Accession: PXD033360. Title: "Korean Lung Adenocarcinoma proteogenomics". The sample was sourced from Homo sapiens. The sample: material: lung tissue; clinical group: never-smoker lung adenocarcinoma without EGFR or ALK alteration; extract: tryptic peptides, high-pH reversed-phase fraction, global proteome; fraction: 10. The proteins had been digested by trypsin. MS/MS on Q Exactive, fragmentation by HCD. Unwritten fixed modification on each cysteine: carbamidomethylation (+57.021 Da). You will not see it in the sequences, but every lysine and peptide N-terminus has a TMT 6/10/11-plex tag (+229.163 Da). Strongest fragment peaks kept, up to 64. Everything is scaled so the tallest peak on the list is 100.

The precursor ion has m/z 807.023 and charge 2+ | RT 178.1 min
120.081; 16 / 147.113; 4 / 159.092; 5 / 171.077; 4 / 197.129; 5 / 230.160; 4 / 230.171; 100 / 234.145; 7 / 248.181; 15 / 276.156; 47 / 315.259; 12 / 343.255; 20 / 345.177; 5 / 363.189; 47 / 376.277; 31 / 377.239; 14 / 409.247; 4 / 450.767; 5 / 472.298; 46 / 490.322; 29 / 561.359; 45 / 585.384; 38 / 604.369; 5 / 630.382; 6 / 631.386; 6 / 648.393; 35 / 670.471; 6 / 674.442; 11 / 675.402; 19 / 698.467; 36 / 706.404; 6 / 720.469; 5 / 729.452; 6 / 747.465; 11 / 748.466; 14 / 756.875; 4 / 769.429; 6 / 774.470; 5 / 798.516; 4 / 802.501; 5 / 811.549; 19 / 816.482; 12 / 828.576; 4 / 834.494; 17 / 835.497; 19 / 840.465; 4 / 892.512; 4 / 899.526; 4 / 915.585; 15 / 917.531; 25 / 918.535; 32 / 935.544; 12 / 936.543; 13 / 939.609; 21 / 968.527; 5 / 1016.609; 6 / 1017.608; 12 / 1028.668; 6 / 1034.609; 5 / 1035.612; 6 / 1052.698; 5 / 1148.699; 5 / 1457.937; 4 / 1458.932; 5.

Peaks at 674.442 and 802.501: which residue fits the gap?
The peaks are 128.059 apart, matching glutamine (Q) with residue mass 128.059.

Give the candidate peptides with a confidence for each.
LELLLQIANK
Posterior probability: 0.99

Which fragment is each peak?
intact tag 230.171
a1 315.259
b1 343.255
y1 376.277
b2 472.298
y2 490.322
y3 561.359
b3 585.384
a4 670.471
y4 674.442
b4 698.467
prec-NH3++ 798.516
y5 802.501
b5 811.549
y6 915.585
b6 939.609
y7 1028.668
b7 1052.698